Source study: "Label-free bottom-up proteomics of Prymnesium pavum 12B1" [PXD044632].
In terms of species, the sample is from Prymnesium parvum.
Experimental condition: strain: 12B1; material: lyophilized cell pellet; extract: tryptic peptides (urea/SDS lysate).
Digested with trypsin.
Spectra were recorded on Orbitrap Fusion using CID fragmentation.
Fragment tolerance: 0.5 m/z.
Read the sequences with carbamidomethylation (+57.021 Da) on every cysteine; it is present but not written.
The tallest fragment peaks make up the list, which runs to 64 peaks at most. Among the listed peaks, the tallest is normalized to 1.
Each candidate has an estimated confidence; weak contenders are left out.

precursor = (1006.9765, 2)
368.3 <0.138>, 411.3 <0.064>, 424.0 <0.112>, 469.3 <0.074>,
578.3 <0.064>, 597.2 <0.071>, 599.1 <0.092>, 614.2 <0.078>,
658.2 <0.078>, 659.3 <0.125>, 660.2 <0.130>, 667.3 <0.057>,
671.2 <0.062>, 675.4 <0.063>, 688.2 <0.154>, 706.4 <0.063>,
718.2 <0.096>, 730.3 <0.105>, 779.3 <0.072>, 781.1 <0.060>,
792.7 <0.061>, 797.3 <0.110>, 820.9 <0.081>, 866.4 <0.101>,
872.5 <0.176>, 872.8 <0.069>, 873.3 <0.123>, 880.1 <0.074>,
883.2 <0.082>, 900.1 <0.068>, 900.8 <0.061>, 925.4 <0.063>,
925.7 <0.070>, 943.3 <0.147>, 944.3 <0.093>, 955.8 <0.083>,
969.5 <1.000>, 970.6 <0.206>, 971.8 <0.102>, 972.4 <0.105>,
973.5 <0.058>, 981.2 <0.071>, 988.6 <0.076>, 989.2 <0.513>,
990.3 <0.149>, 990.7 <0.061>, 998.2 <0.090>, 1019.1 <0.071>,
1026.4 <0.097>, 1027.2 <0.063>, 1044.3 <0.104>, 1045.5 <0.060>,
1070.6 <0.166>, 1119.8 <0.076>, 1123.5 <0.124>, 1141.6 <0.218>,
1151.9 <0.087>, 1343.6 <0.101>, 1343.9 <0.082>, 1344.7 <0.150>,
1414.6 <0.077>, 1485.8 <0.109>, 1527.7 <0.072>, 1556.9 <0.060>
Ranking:
  AAAAGDAAASDATPPDDEIKR (confidence 99%)
PTMs: none
Chemical formula: C82H133N25O34
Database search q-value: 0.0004
Residues whose order the peaks leave open: A1-D6, S10-A12, P15-D16, D17-R21
Matched peaks: {"b8": 599.1, "y5": 660.2, "y7": 872.5, "b12-H2O": 925.4, "b12": 943.3, "b12 M+1": 944.3, "y8": 969.5, "y8 M+1": 970.6, "parent-H2O^2+": 998.2, "b13-H2O": 1026.4, "b13-H2O M+1": 1027.2, "b13": 1044.3, "b13 M+1": 1045.5, "y9": 1070.6, "b14-H2O": 1123.5, "y10 or b14": 1141.6, "y12": 1343.6, "y13": 1414.6, "y14": 1485.8, "y15": 1556.9}